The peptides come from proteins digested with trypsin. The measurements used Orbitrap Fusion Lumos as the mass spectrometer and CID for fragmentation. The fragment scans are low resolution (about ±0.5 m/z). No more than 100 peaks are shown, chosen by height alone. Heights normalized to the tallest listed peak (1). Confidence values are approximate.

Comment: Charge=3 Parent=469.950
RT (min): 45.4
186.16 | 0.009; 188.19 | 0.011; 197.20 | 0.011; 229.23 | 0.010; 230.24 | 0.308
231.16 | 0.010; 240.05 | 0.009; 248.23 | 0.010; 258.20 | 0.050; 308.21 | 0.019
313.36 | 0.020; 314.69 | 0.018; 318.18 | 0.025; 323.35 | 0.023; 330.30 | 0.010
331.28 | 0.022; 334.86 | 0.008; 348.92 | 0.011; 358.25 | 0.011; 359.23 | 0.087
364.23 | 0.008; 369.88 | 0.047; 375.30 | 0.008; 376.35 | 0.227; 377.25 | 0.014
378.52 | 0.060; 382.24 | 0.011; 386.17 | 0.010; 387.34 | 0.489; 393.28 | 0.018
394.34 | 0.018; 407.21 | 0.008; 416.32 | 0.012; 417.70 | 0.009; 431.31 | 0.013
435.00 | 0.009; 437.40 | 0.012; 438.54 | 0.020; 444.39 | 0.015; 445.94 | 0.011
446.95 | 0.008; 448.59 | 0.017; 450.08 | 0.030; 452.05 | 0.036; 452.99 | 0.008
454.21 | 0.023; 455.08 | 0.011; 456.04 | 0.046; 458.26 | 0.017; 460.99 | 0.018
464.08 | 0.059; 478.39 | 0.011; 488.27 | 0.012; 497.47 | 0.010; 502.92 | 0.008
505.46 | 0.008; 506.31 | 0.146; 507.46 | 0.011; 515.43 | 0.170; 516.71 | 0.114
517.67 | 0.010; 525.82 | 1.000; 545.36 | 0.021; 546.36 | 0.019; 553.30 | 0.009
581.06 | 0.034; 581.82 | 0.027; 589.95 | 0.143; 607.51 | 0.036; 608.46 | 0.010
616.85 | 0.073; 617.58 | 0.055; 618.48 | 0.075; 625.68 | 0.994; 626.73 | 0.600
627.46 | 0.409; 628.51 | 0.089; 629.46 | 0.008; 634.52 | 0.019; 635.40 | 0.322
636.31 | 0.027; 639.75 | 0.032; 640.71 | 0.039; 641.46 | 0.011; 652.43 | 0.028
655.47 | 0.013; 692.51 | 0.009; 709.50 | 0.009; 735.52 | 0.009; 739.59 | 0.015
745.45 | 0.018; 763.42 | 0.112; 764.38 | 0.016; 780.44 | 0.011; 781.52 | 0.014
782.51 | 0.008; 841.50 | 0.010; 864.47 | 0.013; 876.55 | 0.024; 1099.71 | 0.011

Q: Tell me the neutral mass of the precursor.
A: (m/z − 1.00728) × 3 = 1406.828 Da.

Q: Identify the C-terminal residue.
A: That is lysine (K).

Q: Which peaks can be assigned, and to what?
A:
323.35	y3++
331.28	a1
359.23	b1
376.35	y1
377.25	y1 isotope
387.34	y4++
452.05	y5++
464.08	precursor-H2O+++
506.31	b2
507.46	b2 isotope
515.43	y2-NH3
516.71	b6++ or y6-H2O++
525.82	y6++
607.51	a3
627.46	y3-H2O
635.40	b3
636.31	b3 isotope
763.42	b4
764.38	b4 isotope
876.55	b5

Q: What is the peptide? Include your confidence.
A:
1. (+229.16)-EFEQLRK(+229.16) | 0.99